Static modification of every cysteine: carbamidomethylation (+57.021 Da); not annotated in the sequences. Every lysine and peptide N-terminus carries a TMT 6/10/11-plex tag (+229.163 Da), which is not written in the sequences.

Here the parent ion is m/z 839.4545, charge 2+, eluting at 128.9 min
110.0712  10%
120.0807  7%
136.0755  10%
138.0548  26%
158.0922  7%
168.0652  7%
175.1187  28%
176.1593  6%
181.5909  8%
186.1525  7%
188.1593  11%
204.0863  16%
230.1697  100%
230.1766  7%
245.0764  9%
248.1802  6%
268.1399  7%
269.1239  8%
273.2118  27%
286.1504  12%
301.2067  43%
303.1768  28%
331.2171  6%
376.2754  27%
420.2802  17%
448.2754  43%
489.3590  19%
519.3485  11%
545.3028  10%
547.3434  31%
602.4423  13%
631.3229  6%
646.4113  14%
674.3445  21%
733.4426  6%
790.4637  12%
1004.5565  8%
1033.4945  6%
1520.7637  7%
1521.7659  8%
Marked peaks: 230.1697 [intact tag], 301.2067 [b1], 448.2754 [b2], 547.3434 [b3], 303.1768 [y2], 175.1187 [y1], 273.2118 [a1], 674.3445 [y5], 420.2802 [a2], 646.4113 [b4], 286.1504 [y2-NH3], 790.4637 [b6], 519.3485 [a3], 545.3028 [y4], 245.0764 [internal DE], 1004.5565 [b8], 158.0922 [y1-NH3], 120.0807 [imm. F], 733.4426 [b5]
Match: AFVVSGVDELEQR
Probability correct: 0.99
Mods: only the fixed ones
Molecular formula: C71[13C]4H121N18[15N]O24
Calculated monoisotopic mass: 1676.8936 Da
Error: +0.5 ppm
Intensity explained: 66%
Bonds covered: 10 of 12
Measured neutral mass: 1676.894 Da
Order not fixed by the main ion series: V7-D8, L10-E11

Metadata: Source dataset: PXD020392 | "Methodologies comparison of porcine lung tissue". Origin (species): Sus scrofa domesticus. Experimental condition: material: lung tissue; tmt mix: control and hydrogen sulfide inhalation lung samples; fraction: fraction 4. Protease: trypsin. The spectra come from Orbitrap Fusion Lumos, and fragmentation was by HCD.